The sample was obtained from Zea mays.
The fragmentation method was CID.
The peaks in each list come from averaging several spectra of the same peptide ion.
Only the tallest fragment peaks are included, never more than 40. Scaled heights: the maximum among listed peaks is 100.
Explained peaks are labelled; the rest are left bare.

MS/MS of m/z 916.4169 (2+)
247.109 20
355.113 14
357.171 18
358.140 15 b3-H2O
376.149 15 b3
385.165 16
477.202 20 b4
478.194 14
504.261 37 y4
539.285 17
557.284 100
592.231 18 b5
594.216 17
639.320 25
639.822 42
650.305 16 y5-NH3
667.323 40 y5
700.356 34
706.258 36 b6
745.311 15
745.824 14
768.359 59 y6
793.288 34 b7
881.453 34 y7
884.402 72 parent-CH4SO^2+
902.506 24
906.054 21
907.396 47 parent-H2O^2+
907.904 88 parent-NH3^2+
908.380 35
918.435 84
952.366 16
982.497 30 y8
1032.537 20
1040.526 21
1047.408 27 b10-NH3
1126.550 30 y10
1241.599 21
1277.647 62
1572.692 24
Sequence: M(+15.99)IDTDNSGTITYDELK 0.99
Matched intensity: 48%; Backbone bonds with an ion: 10 of 15